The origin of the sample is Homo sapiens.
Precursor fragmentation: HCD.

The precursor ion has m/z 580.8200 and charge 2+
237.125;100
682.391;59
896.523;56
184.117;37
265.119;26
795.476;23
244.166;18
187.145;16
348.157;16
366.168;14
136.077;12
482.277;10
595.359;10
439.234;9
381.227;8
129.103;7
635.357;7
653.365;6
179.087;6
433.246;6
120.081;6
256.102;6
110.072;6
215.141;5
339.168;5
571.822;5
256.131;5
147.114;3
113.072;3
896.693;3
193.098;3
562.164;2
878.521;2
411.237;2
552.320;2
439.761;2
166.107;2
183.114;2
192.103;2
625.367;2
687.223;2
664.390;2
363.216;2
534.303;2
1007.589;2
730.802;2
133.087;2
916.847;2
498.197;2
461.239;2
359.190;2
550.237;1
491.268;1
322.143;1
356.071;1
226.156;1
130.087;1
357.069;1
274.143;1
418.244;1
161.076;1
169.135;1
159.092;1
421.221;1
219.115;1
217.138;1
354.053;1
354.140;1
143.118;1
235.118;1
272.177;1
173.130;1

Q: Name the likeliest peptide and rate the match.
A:
1. TYTISITHPK | 99%

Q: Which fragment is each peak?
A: immonium H = 110.072, y1-H2O = 129.103, y1-NH3 = 130.087, immonium Y = 136.077, y1 = 147.114, internal TI-CO = 187.145, internal TI = 215.141, y2-H2O = 226.156, internal HP = 235.118, a2 = 237.125, y2 = 244.166, b2 = 265.119, b3-H2O = 348.157, y3-H2O = 363.216, b3 = 366.168, y3 = 381.227, internal SITH = 439.234, y8-H2O²⁺ = 439.761, b4-H2O = 461.239, y4 = 482.277, parent-H2O²⁺ = 571.822, y5 = 595.359, y6 = 682.391, y7 = 795.476, y8-H2O = 878.521, y8 = 896.523

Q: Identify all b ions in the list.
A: b2 and b3.